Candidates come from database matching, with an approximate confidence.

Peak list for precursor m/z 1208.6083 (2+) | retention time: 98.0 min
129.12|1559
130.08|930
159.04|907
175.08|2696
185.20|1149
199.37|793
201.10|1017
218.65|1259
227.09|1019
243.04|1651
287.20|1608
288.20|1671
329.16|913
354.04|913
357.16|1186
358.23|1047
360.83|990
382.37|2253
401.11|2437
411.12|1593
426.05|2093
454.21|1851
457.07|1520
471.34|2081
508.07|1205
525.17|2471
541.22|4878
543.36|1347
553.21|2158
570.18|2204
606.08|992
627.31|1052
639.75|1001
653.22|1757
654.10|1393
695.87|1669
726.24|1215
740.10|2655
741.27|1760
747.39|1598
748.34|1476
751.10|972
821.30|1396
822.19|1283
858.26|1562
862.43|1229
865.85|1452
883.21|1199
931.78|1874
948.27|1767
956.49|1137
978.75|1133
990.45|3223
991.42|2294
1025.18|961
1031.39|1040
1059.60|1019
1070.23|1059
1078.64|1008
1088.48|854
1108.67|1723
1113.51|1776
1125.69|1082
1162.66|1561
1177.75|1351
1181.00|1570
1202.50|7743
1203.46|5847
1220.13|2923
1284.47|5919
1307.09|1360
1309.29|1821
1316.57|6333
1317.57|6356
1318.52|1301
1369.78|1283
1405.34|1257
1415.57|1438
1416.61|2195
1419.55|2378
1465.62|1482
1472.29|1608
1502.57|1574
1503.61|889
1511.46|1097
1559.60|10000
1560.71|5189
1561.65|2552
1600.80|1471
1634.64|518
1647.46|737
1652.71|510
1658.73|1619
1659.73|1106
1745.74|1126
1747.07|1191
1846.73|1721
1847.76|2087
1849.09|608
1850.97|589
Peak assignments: 175.08 is y1 +R; 288.20 is y2 +L; 401.11 is y3 +L; 747.39 is y6 +FQA; 862.43 is y7 +D; 990.45 is y8 +Q; 1202.50 is y10 +PD; 1316.57 is y11 +N; 1415.57 is y12 +V; 1502.57 is y13 +S; 1559.60 is y14 +G; 1658.73 is y15 +V; 1745.74 is y16 +S; 1846.73 is y17 +T; 357.16 is b4; 570.18 is b6 +NV; 1088.48 is y9-17; 553.21 is b6-17; 653.22 is b7-18; 1652.71 is b17-17; 329.16 is a4; 454.21 is y4-18 or b5-17; 991.42 is y8 13C; 1203.46 is y10 13C; 1317.57 is y11 13C; 1503.61 is y13 13C; 1560.71 is y14 13C; 1659.73 is y15 13C; 1847.76 is y17 13C
Top candidate: LADGNVTSVGSVNPDQDFQALLR, 99%
Modified residues: none; Elemental formula: C103H166N30O37; Calculated monoisotopic mass: 2415.2030 Da; Error: -0.4 ppm; Bonds covered: 15 of 22; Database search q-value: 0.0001; Order taken from the database: L1-G4, N5-V6, P14-D15, F18-A20

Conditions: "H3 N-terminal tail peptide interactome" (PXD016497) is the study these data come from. This sample is of Xenopus laevis origin. Conditions of this sample: material: egg extract; extract: biotinylated H3.3 N-terminal tail peptide pull-down, streptavidin beads. Proteins were cut into peptides with trypsin. The instrument was Orbitrap Fusion, and the fragmentation method was HCD. The fragment scans are low resolution (about ±0.5 m/z).